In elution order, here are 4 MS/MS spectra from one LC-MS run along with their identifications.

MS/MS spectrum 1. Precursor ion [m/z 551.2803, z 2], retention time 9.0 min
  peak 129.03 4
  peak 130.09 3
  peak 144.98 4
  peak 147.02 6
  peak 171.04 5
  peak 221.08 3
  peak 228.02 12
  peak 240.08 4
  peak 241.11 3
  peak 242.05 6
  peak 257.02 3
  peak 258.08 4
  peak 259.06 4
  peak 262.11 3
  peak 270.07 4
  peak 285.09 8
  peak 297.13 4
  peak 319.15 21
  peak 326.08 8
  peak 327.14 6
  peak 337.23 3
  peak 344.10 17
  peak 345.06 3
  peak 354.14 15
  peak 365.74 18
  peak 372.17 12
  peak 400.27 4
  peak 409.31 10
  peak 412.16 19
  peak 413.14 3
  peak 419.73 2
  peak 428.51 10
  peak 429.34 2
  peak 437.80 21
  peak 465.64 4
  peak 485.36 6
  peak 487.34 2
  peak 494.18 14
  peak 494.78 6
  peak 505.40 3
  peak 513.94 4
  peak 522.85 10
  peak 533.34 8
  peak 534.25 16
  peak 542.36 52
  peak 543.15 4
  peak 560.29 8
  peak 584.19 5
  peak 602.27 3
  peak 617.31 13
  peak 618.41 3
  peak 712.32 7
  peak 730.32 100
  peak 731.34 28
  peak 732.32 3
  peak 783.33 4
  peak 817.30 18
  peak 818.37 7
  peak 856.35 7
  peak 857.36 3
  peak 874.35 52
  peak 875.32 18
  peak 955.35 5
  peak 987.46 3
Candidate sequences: {"QVEQGPSTGAK": "fairly high"}
Mass error: -0.1 ppm | Protein's organism: Homo sapiens | Neutral mass: 1100.546 Da
Fragment ions:
  peak 129.03 4 <?>
  peak 130.09 3 <?>
  peak 144.98 4 <?>
  peak 147.02 6 <y1>
  peak 171.04 5 <?>
  peak 221.08 3 <?>
  peak 228.02 12 <b2>
  peak 240.08 4 <?>
  peak 241.11 3 <?>
  peak 242.05 6 <?>
  peak 257.02 3 <?>
  peak 258.08 4 <y3-NH3>
  peak 259.06 4 <?>
  peak 262.11 3 <?>
  peak 270.07 4 <?>
  peak 285.09 8 <?>
  peak 297.13 4 <?>
  peak 319.15 21 <?>
  peak 326.08 8 <?>
  peak 327.14 6 <?>
  peak 337.23 3 <?>
  peak 344.10 17 <?>
  peak 345.06 3 <?>
  peak 354.14 15 <?>
  peak 365.74 18 <?>
  peak 372.17 12 <?>
  peak 400.27 4 <?>
  peak 409.31 10 <?>
  peak 412.16 19 <?>
  peak 413.14 3 <?>
  peak 419.73 2 <?>
  peak 428.51 10 <?>
  peak 429.34 2 <?>
  peak 437.80 21 <y9 2+>
  peak 465.64 4 <?>
  peak 485.36 6 <b4>
  peak 487.34 2 <y10 2+>
  peak 494.18 14 <?>
  peak 494.78 6 <?>
  peak 505.40 3 <?>
  peak 513.94 4 <?>
  peak 522.85 10 <?>
  peak 533.34 8 <?>
  peak 534.25 16 <?>
  peak 542.36 52 <precursor-H2O 2+>
  peak 543.15 4 <?>
  peak 560.29 8 <y6>
  peak 584.19 5 <?>
  peak 602.27 3 <?>
  peak 617.31 13 <y7>
  peak 618.41 3 <y7 13C>
  peak 712.32 7 <?>
  peak 730.32 100 <?>
  peak 731.34 28 <?>
  peak 732.32 3 <?>
  peak 783.33 4 <?>
  peak 817.30 18 <?>
  peak 818.37 7 <?>
  peak 856.35 7 <?>
  peak 857.36 3 <?>
  peak 874.35 52 <y9>
  peak 875.32 18 <y9 13C>
  peak 955.35 5 <?>
  peak 987.46 3 <?>

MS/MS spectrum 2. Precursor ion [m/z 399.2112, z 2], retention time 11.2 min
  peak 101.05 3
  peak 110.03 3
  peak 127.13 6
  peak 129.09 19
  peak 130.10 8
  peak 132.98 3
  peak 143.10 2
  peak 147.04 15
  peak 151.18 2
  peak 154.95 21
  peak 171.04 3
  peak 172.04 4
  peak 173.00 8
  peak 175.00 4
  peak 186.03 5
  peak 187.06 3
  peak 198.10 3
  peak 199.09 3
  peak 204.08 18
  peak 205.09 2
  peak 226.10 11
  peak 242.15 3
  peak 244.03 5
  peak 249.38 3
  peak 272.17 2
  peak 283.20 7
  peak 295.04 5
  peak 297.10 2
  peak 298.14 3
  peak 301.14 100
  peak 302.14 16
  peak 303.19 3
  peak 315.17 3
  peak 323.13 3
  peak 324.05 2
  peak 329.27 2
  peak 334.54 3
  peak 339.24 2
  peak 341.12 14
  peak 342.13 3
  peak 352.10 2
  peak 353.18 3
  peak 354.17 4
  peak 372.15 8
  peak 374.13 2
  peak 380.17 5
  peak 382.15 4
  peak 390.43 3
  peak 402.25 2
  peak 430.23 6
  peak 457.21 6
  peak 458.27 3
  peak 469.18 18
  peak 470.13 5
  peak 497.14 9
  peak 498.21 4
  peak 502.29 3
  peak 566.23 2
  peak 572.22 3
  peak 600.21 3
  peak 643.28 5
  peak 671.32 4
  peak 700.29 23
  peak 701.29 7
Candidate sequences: {"GAPAAEPGK": "high"}
Mass error: -0.1 ppm | Protein's organism: Homo sapiens | Neutral mass: 796.408 Da
Fragment ions:
  peak 101.05 3 <a2>
  peak 110.03 3 <?>
  peak 127.13 6 <?>
  peak 129.09 19 <b2 or y1-H2O>
  peak 130.10 8 <?>
  peak 132.98 3 <?>
  peak 143.10 2 <?>
  peak 147.04 15 <y1>
  peak 151.18 2 <?>
  peak 154.95 21 <?>
  peak 171.04 3 <?>
  peak 172.04 4 <?>
  peak 173.00 8 <?>
  peak 175.00 4 <?>
  peak 186.03 5 <y2-H2O>
  peak 187.06 3 <?>
  peak 198.10 3 <a3>
  peak 199.09 3 <?>
  peak 204.08 18 <y2>
  peak 205.09 2 <?>
  peak 226.10 11 <b3>
  peak 242.15 3 <?>
  peak 244.03 5 <?>
  peak 249.38 3 <?>
  peak 272.17 2 <?>
  peak 283.20 7 <?>
  peak 295.04 5 <?>
  peak 297.10 2 <b4>
  peak 298.14 3 <?>
  peak 301.14 100 <y3>
  peak 302.14 16 <?>
  peak 303.19 3 <?>
  peak 315.17 3 <?>
  peak 323.13 3 <?>
  peak 324.05 2 <?>
  peak 329.27 2 <?>
  peak 334.54 3 <?>
  peak 339.24 2 <?>
  peak 341.12 14 <?>
  peak 342.13 3 <?>
  peak 352.10 2 <?>
  peak 353.18 3 <?>
  peak 354.17 4 <?>
  peak 372.15 8 <?>
  peak 374.13 2 <?>
  peak 380.17 5 <?>
  peak 382.15 4 <?>
  peak 390.43 3 <?>
  peak 402.25 2 <?>
  peak 430.23 6 <y4>
  peak 457.21 6 <?>
  peak 458.27 3 <?>
  peak 469.18 18 <a6>
  peak 470.13 5 <?>
  peak 497.14 9 <b6>
  peak 498.21 4 <b6 13C>
  peak 502.29 3 <?>
  peak 566.23 2 <?>
  peak 572.22 3 <y6>
  peak 600.21 3 <?>
  peak 643.28 5 <?>
  peak 671.32 4 <?>
  peak 700.29 23 <?>
  peak 701.29 7 <?>

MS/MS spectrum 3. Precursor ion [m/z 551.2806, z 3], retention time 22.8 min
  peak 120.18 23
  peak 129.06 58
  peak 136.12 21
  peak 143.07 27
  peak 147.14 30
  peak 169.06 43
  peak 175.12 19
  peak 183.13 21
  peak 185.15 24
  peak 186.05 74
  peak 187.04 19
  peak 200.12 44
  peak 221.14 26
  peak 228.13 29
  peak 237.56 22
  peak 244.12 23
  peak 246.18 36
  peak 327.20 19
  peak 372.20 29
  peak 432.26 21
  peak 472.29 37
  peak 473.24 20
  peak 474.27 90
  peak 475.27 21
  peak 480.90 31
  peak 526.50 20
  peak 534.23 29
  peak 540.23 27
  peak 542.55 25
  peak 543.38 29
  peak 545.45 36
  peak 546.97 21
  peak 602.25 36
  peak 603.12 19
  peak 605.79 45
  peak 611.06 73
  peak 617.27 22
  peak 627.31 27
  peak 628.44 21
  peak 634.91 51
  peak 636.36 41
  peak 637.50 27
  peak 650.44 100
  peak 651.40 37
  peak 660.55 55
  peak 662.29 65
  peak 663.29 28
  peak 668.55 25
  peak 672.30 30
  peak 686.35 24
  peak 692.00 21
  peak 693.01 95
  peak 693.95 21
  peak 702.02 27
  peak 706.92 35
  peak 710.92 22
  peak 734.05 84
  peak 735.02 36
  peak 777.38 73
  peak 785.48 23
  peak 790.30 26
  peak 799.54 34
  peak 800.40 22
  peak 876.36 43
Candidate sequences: {"GQFVMEHHTLPEVK": "high"}
Mass error: +0.7 ppm | Protein's organism: Homo sapiens | Neutral mass: 1650.820 Da
Fragment ions:
  peak 120.18 23 <F immonium>
  peak 129.06 58 <y1-H2O>
  peak 136.12 21 <?>
  peak 143.07 27 <?>
  peak 147.14 30 <y1>
  peak 169.06 43 <?>
  peak 175.12 19 <?>
  peak 183.13 21 <?>
  peak 185.15 24 <?>
  peak 186.05 74 <b2>
  peak 187.04 19 <?>
  peak 200.12 44 <?>
  peak 221.14 26 <?>
  peak 228.13 29 <y2-H2O>
  peak 237.56 22 <?>
  peak 244.12 23 <?>
  peak 246.18 36 <y2>
  peak 327.20 19 <?>
  peak 372.20 29 <?>
  peak 432.26 21 <b4>
  peak 472.29 37 <y4>
  peak 473.24 20 <?>
  peak 474.27 90 <?>
  peak 475.27 21 <?>
  peak 480.90 31 <y8 2+>
  peak 526.50 20 <?>
  peak 534.23 29 <b9 2+>
  peak 540.23 27 <?>
  peak 542.55 25 <?>
  peak 543.38 29 <?>
  peak 545.45 36 <?>
  peak 546.97 21 <?>
  peak 602.25 36 <?>
  peak 603.12 19 <?>
  peak 605.79 45 <?>
  peak 611.06 73 <y10 2+>
  peak 617.27 22 <?>
  peak 627.31 27 <?>
  peak 628.44 21 <?>
  peak 634.91 51 <?>
  peak 636.36 41 <?>
  peak 637.50 27 <?>
  peak 650.44 100 <?>
  peak 651.40 37 <?>
  peak 660.55 55 <y11 2+>
  peak 662.29 65 <?>
  peak 663.29 28 <?>
  peak 668.55 25 <?>
  peak 672.30 30 <?>
  peak 686.35 24 <y6>
  peak 692.00 21 <?>
  peak 693.01 95 <?>
  peak 693.95 21 <?>
  peak 702.02 27 <?>
  peak 706.92 35 <?>
  peak 710.92 22 <?>
  peak 734.05 84 <y12 2+>
  peak 735.02 36 <?>
  peak 777.38 73 <?>
  peak 785.48 23 <?>
  peak 790.30 26 <?>
  peak 799.54 34 <?>
  peak 800.40 22 <?>
  peak 876.36 43 <?>

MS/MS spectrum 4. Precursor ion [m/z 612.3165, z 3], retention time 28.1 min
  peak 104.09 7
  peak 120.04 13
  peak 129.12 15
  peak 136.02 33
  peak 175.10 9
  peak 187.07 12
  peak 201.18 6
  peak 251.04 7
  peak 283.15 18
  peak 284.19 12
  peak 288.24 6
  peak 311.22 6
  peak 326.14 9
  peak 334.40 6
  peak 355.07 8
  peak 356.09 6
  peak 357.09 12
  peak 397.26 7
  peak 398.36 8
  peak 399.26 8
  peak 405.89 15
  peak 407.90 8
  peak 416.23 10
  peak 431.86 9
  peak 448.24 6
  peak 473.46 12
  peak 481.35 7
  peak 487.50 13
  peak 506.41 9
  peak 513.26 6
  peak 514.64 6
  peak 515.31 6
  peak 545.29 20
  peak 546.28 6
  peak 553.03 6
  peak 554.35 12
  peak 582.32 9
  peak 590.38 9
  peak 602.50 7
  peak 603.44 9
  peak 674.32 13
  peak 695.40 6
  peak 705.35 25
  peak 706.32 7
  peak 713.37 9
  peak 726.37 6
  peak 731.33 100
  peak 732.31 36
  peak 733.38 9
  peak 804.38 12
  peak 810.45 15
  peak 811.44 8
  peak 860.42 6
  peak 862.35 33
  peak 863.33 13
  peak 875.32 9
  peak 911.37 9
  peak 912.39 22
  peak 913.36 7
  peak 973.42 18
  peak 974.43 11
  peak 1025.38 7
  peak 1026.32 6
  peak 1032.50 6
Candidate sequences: {"KKPLDIDYMGEEQLR": "high"}
Mass error: -1.0 ppm | Protein's organism: Homo sapiens | Neutral mass: 1833.928 Da
Fragment ions:
  peak 104.09 7 <M immonium>
  peak 120.04 13 <?>
  peak 129.12 15 <b2 2+>
  peak 136.02 33 <Y immonium>
  peak 175.10 9 <y1>
  peak 187.07 12 <?>
  peak 201.18 6 <?>
  peak 251.04 7 <?>
  peak 283.15 18 <?>
  peak 284.19 12 <?>
  peak 288.24 6 <y2>
  peak 311.22 6 <?>
  peak 326.14 9 <a3>
  peak 334.40 6 <?>
  peak 355.07 8 <?>
  peak 356.09 6 <?>
  peak 357.09 12 <?>
  peak 397.26 7 <?>
  peak 398.36 8 <?>
  peak 399.26 8 <?>
  peak 405.89 15 <b7 2+>
  peak 407.90 8 <?>
  peak 416.23 10 <y3>
  peak 431.86 9 <y7 2+>
  peak 448.24 6 <?>
  peak 473.46 12 <?>
  peak 481.35 7 <?>
  peak 487.50 13 <b8 2+>
  peak 506.41 9 <?>
  peak 513.26 6 <y8 2+>
  peak 514.64 6 <?>
  peak 515.31 6 <?>
  peak 545.29 20 <y4>
  peak 546.28 6 <y4 13C>
  peak 553.03 6 <b9 2+>
  peak 554.35 12 <a5 or b14 3+>
  peak 582.32 9 <b5>
  peak 590.38 9 <?>
  peak 602.50 7 <?>
  peak 603.44 9 <?>
  peak 674.32 13 <y5>
  peak 695.40 6 <b6>
  peak 705.35 25 <?>
  peak 706.32 7 <?>
  peak 713.37 9 <y6-H2O>
  peak 726.37 6 <?>
  peak 731.33 100 <y6>
  peak 732.31 36 <y6 13C>
  peak 733.38 9 <?>
  peak 804.38 12 <?>
  peak 810.45 15 <b7>
  peak 811.44 8 <b7 13C>
  peak 860.42 6 <?>
  peak 862.35 33 <y7>
  peak 863.33 13 <y7 13C>
  peak 875.32 9 <?>
  peak 911.37 9 <?>
  peak 912.39 22 <?>
  peak 913.36 7 <?>
  peak 973.42 18 <b8>
  peak 974.43 11 <b8 13C>
  peak 1025.38 7 <y8>
  peak 1026.32 6 <?>
  peak 1032.50 6 <?>

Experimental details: Sample origin: Homo sapiens. Recorded for this sample: material: frozen kidney biopsy tissue; extract: IgG co-immunoprecipitation (protein G beads). Peptides were produced with trypsin as the protease. Mass spectrometer: Orbitrap Fusion Lumos. MS2 resolution: low (0.5 m/z tolerance).